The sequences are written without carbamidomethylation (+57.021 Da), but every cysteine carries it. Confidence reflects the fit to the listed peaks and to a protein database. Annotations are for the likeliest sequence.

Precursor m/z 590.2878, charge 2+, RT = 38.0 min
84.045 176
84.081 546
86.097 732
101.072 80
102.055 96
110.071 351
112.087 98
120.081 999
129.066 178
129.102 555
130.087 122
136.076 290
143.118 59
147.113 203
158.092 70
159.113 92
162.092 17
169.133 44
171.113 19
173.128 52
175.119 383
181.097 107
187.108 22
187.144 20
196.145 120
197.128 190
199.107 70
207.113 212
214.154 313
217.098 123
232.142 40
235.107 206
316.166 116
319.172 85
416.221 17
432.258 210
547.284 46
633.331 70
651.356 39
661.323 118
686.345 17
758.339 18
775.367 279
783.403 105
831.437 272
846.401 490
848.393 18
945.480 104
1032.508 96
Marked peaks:
175.119 y1
232.142 y2
319.172 y3
432.258 y4
547.284 y5
661.323 y6
775.367 y7
846.401 y8
945.480 y9
1032.508 y10
235.107 b2
158.092 y1-NH3
758.339 y7-NH3
217.098 b2-H2O
316.166 b3-H2O
207.113 a2
143.118 int(VA-CO)
159.113 int(SV-CO)
171.113 int(VA)
187.108 int(SV)
86.097 immonium L/I
112.087 immonium R-NH3
120.081 immonium F
Best match: FSVANNDLSGR, probability 90%
Modifications: none
Monoisotopic mass: 1178.5680 Da
Mass error: -5.9 ppm
Intensity explained: 53%
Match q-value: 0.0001
Observed mass: 1178.561 Da
Order not fixed by the main ion series: none

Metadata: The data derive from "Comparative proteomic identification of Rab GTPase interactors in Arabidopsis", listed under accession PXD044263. Sample source (organism): Arabidopsis thaliana. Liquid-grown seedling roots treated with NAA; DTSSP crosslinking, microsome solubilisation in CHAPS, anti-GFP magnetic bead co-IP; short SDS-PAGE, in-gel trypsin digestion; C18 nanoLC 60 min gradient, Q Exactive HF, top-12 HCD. Recorded for this sample: strain: Col-0; material: roots; treatment: naphthyl acetic acid; dose: 5 µM; time: 3 days after treatment (17 days growth); medium: 0.3x Murashige and Skoog, 1% sucrose, liquid; extract: anti-GFP co-immunoprecipitation of crosslinked microsomes. For digestion, trypsin was used.